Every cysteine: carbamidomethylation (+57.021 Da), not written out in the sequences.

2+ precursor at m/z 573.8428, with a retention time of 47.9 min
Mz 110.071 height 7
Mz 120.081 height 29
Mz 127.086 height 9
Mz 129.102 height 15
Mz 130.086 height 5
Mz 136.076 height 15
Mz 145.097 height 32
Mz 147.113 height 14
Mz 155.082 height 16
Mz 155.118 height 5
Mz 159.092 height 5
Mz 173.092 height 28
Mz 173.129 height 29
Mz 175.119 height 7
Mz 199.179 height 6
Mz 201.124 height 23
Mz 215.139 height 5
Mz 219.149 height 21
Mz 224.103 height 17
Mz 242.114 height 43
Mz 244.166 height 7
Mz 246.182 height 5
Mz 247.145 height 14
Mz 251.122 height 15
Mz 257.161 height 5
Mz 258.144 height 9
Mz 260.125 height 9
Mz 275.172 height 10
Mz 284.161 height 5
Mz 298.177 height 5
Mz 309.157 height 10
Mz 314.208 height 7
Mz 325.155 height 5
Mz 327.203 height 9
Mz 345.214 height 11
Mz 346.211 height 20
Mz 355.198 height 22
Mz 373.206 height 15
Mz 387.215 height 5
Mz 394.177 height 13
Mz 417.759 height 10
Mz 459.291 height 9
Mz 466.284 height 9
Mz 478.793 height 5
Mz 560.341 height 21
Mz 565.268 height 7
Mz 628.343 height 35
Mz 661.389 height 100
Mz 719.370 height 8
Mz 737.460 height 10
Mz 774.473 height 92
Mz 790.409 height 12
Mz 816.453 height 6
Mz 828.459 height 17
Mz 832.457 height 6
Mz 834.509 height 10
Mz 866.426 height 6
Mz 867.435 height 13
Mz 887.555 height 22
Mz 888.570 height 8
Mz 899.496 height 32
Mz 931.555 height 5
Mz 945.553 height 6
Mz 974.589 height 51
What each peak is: 129.102 -> y1-18; 130.086 -> y1-17; 145.097 -> a2; 147.113 -> y1; 155.082 -> b2-18; 173.092 -> b2; 173.129 -> internal SL-28; 201.124 -> internal SL; 215.139 -> internal IT; 242.114 -> b3-18; 257.161 -> y2-18; 258.144 -> y2-17; 260.125 -> b3; 275.172 -> y2; 314.208 -> internal SLI; 345.214 -> a4; 346.211 -> y3; 355.198 -> b4-18; 373.206 -> b4; 459.291 -> y4; 478.793 -> y9-18(2+); 560.341 -> y5; 661.389 -> y6; 774.473 -> y7; 887.555 -> y8; 974.589 -> y9
Match: ATSLITTLAQK, almost certain, 99%
Modified residues: none; Calculated mass: 1145.6656 Da; Precursor mass error: +4.8 ppm; Bond coverage: 9 of 10; Protein: AP-2 complex subunit alpha-2 (Ap2a2, P17427); Protein's organism: Mus musculus; Precursor neutral mass: 1145.671 Da; Order taken from the database: A1-T2

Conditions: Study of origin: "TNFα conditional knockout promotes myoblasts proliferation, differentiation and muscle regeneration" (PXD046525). The biological material was derived from Mus musculus. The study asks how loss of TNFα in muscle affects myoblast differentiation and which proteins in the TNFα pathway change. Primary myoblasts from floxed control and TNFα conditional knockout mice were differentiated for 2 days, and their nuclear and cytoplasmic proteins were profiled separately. Sample details: material: primary myoblasts; genotype: floxed control (Tnf flox); time: 2 days differentiation; extract: nuclear protein fraction. Digestion enzyme: trypsin. Which instrument and fragmentation? Orbitrap Exploris 480 and HCD.